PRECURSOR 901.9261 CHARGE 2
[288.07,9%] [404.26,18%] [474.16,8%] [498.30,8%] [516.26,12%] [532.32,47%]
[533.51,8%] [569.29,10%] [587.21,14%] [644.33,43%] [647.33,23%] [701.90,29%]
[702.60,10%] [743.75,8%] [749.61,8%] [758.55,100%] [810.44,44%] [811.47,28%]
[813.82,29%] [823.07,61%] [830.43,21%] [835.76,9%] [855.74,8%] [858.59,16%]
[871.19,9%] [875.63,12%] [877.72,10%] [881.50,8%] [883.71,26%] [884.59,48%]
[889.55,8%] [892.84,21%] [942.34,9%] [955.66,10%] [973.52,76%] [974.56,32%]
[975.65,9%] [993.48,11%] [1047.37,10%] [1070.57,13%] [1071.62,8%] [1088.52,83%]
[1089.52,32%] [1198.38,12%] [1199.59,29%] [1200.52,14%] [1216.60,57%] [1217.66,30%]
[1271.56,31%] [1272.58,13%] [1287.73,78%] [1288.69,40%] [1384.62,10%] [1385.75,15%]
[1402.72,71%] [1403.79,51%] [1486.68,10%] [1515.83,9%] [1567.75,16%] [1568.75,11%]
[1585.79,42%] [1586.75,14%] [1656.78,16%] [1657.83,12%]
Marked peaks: {"y4": 404.26, "y5": 532.32, "y6": 647.33, "y7": 810.44, "y8": 973.52, "y9": 1088.52, "y10": 1216.60, "y11": 1287.73, "y11^2": 644.33, "y12": 1402.72, "y12^2": 701.90, "y13": 1515.83, "y13^2": 758.55, "y14^2": 823.07, "y15^2": 858.59, "b3": 288.07, "b5": 516.26, "b6": 587.21, "b8": 830.43, "b9": 993.48, "b11": 1271.56, "b13": 1486.68, "b14": 1585.79, "b15": 1656.78, "y9-H2O": 1070.57, "y10-NH3": 1199.59, "y12-H2O": 1384.62, "b5-H2O": 498.30, "b6-H2O": 569.29, "b14-H2O": 1567.75, "prec-H2O^2": 892.84, "y5 isotope": 533.51, "y7 isotope": 811.47, "y8 isotope": 974.56, "y9-H2O isotope": 1071.62, "y9 isotope": 1089.52, "y10-NH3 isotope": 1200.52, "y10 isotope": 1217.66, "b11 isotope": 1272.58, "y11 isotope": 1288.69, "y12 isotope": 1403.79, "b14-H2O isotope": 1568.75, "b14 isotope": 1586.75, "b15 isotope": 1657.83}
Likeliest peptide: SAEIDAQDYYDKSVAK - high, 99%
Modifications: none
Formula: C78H119N19O30
Calculated mass: 1801.8370 Da
Bond coverage: 15 of 15
Observed mass: 1801.838 Da
Residues the ladder does not order: none

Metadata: Conditions of this sample: run type: fraction series; organism: Methanosaeta and Candidatus Velamenicoccus archaeovorus (enrichment culture); material: cells; medium: methanogenic medium with limonene as carbon source; fraction: gel slice 10. Proteins were subjected to digestion with trypsin. Instrument and fragmentation method: LTQ Orbitrap Velos, CID. Low-resolution MS/MS; allow 0.5 m/z on fragment masses.